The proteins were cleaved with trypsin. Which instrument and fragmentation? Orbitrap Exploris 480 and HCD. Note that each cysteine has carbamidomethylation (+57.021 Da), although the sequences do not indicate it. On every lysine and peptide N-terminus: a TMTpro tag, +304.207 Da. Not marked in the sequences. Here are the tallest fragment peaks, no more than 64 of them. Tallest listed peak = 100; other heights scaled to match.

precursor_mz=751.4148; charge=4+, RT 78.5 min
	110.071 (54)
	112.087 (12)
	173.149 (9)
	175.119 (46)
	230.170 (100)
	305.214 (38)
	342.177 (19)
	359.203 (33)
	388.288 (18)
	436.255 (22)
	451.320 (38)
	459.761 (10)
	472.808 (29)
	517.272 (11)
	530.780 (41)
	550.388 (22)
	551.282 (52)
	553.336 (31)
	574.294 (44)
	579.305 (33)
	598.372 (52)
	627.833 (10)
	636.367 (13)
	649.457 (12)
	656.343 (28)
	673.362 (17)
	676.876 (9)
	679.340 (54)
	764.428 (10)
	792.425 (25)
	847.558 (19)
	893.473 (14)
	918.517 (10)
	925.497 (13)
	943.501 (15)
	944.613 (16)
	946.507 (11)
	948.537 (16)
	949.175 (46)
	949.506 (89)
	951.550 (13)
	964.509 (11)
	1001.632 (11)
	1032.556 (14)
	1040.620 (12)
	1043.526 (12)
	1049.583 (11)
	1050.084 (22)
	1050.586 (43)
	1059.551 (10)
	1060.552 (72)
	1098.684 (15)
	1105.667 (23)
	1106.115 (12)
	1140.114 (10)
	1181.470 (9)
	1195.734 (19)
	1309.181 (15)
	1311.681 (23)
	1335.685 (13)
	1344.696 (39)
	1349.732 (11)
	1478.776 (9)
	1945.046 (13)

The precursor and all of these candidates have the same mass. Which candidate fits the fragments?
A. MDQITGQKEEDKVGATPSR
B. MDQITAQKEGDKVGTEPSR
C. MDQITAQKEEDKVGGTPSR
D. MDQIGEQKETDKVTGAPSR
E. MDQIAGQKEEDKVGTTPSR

C, peptide MDQITAQKEEDKVGGTPSR. b and y ions with a match: 9 for A, 12 for B, 16 for C, 8 for D and 8 for E.

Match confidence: secure
Fragment annotation: imm(R-NH3) (112.087); y1 (175.119); whole tag (305.214); y3-NH3 (342.177); y3 (359.203); b1 (436.255); y5 (517.272); b2 (551.282); y8(2+) (553.336); y6 (574.294); y7 (673.362); b3 (679.340); a4 (764.428); b4 (792.425); b5 (893.473); b6-H2O (946.507); b6 (964.509); y8 (1105.667); y15(2+) (1106.115); y10 (1349.732); y11 (1478.776)